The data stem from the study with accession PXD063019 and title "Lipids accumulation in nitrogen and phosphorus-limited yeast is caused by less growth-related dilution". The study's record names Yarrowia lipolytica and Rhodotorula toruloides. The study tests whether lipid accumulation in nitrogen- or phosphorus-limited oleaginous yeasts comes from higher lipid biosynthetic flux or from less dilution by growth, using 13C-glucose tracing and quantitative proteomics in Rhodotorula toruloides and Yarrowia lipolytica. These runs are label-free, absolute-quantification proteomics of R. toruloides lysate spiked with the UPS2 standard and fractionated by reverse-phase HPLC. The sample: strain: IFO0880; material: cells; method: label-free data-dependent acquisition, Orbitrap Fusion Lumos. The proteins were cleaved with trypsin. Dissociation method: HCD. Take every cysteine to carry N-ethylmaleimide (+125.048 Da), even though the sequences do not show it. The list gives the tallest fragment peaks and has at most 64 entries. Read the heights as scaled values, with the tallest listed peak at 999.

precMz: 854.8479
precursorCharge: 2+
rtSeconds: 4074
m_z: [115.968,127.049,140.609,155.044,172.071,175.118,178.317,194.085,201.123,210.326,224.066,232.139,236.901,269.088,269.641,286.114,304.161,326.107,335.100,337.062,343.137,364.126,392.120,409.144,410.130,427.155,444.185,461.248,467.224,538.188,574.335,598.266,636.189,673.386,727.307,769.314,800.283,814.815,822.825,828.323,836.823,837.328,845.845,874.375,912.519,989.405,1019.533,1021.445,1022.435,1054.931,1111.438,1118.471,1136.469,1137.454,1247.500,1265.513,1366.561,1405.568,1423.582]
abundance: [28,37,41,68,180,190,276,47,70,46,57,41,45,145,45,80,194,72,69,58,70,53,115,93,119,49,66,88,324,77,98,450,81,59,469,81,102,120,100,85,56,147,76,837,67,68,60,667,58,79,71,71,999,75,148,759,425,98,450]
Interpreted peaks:
ion	m/z
b2-NH3	155.044
b2	172.071
y1	175.118
b3-NH3	269.088
b3	286.114
y2	304.161
b4-NH3	326.107
b4	343.137
b5-NH3	427.155
b5	444.185
y3	467.224
y4	598.266
y5	727.307
y12++	769.314
precursor-H2O++	845.845
y6	874.375
y7	1021.445
b10	1111.438
y8	1136.469
y9-H2O	1247.500
y9	1265.513
y10	1366.561
y11-H2O	1405.568
y11	1423.582
Leading candidate: GNNGTEDFFEMYER
Certainty: secure, 99%
Close rivals: nothing close
Mods: none
Molecular formula: C73H101N19O27S
Calculated mass: 1707.6835 Da
Precursor mass error: -1.3 ppm
Share of listed intensity explained: 72%
Bonds covered: 12 of 13
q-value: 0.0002
Precursor neutral mass: 1707.681 Da
Residues the ladder does not order: G1-N2